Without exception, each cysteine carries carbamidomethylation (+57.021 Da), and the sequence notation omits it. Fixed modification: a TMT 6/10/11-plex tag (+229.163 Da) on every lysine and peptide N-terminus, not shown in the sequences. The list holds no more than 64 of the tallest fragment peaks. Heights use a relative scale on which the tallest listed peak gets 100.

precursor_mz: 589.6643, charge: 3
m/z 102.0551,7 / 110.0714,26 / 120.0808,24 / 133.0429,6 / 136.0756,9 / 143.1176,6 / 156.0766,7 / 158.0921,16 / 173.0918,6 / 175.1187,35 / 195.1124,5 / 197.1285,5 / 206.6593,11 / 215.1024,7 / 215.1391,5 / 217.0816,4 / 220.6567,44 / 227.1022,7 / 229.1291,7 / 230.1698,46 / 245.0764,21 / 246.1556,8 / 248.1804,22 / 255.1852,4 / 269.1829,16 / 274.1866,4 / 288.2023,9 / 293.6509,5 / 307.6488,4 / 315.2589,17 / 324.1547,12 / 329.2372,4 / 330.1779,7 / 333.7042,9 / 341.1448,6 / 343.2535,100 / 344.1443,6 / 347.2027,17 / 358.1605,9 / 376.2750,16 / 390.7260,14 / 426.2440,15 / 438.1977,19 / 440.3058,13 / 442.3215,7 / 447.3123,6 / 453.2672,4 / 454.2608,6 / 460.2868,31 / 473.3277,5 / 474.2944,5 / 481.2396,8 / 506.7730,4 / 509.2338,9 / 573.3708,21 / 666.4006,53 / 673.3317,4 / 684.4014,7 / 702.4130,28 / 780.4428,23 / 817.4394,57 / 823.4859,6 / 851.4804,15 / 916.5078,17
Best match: IPPENAVDEILTAR
Match confidence: very strong
Mods: only the fixed ones | Formula: C75[13C]4H132N19[15N]O25 | Monoisotopic mass: 1765.9777 Da | Explained intensity: 68% | Bond coverage: 12 of 13 | Protein: Phosphoprotein associated with glycosphingolipid-enriched microdomains 1 (Pag1, Q3U1F9) | Order not fixed by the main ion series: P3-E4
Ion assignments: b1 at 343.2535 | y7 at 817.4394 | b4 at 666.4006 | cleaved tag at 230.1698 | y1 at 175.1187 | y4 at 460.2868 | y6 at 702.4130 | b5 at 780.4428 | y5 at 573.3708 | internal DE at 245.0764 | internal PPEN at 438.1977 | a1 at 315.2589 | y3 at 347.2027 | y8 at 916.5078 | y1-NH3 at 158.0921 | b6 at 851.4804 | b2 at 440.3058 | internal PPE at 324.1547 | internal DEI at 358.1605 | internal PPENA at 509.2338 | y2 at 246.1556 | Imm-E at 102.0551 | y3-NH3 at 330.1779 | y6-H2O at 684.4014 | y2-NH3 at 229.1291 | internal VD at 215.1024 | internal PE at 227.1022 | a6 at 823.4859 | internal PEN at 341.1448 | internal TA at 173.0918 | internal VDE at 344.1443 | internal LT at 215.1391 | internal PP at 195.1124 | internal LT-H2O at 197.1285 | internal DE-CO at 217.0816

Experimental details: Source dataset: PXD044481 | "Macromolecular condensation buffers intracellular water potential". The biological material was derived from Mus musculus. Proteins were digested with trypsin. How were the spectra acquired? On Q Exactive, using HCD.